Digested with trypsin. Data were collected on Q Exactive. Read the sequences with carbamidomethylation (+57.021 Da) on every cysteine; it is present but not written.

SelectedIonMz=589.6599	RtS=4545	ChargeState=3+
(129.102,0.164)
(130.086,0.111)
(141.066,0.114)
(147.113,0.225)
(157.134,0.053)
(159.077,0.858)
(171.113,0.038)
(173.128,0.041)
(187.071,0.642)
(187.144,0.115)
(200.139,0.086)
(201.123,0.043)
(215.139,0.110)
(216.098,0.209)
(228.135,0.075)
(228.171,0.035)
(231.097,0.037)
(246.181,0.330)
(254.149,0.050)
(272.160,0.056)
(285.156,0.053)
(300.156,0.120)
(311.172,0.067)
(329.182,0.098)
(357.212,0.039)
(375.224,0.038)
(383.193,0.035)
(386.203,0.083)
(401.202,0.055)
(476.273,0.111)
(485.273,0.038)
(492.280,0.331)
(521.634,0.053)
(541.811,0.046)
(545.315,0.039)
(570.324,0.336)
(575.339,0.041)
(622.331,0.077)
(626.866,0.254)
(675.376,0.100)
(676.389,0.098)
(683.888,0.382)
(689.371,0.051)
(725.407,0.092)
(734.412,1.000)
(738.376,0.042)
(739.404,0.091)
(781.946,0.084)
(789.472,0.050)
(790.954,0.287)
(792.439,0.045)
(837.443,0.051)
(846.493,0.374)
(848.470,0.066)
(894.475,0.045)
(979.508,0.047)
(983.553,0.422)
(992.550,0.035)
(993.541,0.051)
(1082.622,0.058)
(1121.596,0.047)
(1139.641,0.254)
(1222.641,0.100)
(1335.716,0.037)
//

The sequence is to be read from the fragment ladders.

Precursor record: m/z 589.6599 | charge 3+ | neutral mass 1765.958 Da.

With water plus a proton (19.018) as the starting point, the y ladder from the C-terminus reads:
y1 147.113: +128.095 = K
y2 246.181: +99.068 = V
y3 375.224: +129.043 = E
y4 476.273: +101.049 = T
y5 575.339: +99.066 = V
y6 676.389: +101.050 = T
y7 789.472: +113.083 = L/I
y8 846.493: +57.021 = G
y9 983.553: +137.060 = H
y10 1082.622: +99.069 = V
y11 1139.641: +57.019 = G
Delta mass, final y ion to intact peptide (MH+): 627.32 = a gap, left open

In the b series, reading runs from the N-terminus and begins at a proton (1.007):
b? 187.071: +186.064 = a gap that could be W, or A + D, or E + G
b? 300.156: +113.085 = L/I
b? 401.202: +101.046 = T

From b 401.202, y 1139.641 and the neutral mass: 227.13 = a gap that could be A + R, or L/I + N, or Q + V

Sequence with mass gaps: {186.064}LT{227.13}GVHGLTVTEVK. Mass does not tell L from I, so L stands for either.

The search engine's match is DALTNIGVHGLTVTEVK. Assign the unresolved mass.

- DA: calculated 186.064, observed 186.064
- NI: calculated 227.127, observed 227.13
Total: 1765.957 Da calculated, 1765.958 Da from the precursor.

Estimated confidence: 0.99
Identified fragments: 129.10 -> y1-H2O, 130.09 -> y1-NH3, 147.11 -> y1, 159.08 -> a2, 171.11 -> int(IG), 173.13 -> int(TV-CO), 187.07 -> b2, 187.14 -> int(LT-CO), 200.14 -> int(NI-CO), 201.12 -> int(TV), 215.14 -> int(LT), 216.10 -> int(TN), 228.14 -> int(NI), 228.17 -> y2-H2O, 231.10 -> int(TE), 246.18 -> y2, 272.16 -> a3, 285.16 -> int(NIG), 300.16 -> b3, 311.17 -> int(LTN-H2O), 329.18 -> int(LTN), 357.21 -> y3-H2O, 375.22 -> y3, 383.19 -> b4-H2O, 386.20 -> int(TNIG), 401.20 -> b4, 476.27 -> y4, 492.28 -> y9(2+), 541.81 -> y10(2+), 570.32 -> y11(2+), 575.34 -> y5, 626.87 -> y12(2+), 675.38 -> y13-NH3(2+), 676.39 -> y6, 683.89 -> y13(2+), 725.41 -> y14-H2O(2+), 734.41 -> y14(2+), 781.95 -> y15-H2O(2+), 789.47 -> y7, 790.95 -> y15(2+), 846.49 -> y8, 983.55 -> y9, 1082.62 -> y10, 1139.64 -> y11